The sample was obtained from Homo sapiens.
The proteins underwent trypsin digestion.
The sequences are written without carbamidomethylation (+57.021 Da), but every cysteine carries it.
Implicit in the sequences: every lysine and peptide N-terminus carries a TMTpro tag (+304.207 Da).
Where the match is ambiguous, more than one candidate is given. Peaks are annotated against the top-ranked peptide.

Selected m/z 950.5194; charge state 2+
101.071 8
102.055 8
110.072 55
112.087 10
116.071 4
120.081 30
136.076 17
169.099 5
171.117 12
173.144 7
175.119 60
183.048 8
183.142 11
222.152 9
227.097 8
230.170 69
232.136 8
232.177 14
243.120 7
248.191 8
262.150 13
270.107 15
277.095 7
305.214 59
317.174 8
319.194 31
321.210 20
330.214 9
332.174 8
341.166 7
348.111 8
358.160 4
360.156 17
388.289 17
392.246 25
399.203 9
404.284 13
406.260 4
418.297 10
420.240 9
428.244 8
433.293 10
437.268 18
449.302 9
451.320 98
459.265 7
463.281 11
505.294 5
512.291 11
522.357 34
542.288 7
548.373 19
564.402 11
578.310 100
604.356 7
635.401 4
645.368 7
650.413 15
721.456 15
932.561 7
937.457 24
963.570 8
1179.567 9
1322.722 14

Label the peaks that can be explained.
101.071 imm. Q, 102.055 imm. E, 120.081 imm. F, 305.214 tag ion, 358.160 DLE internal, 360.156 DPF internal, 392.246 b1, 451.320 y1, 463.281 b2, 522.357 y2, 578.310 b3, 650.413 y3, 721.456 y4, 937.457 b6, 963.570 y6, 1322.722 y9

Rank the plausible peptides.
SADPFDLEAQAK
Confidence: 0.99
Runners-up: none

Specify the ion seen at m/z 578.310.
m/z 578.310, ion b3, the first 3 residues (SAD), charge 1+.

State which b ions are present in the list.
b1, b2, b3 and b6.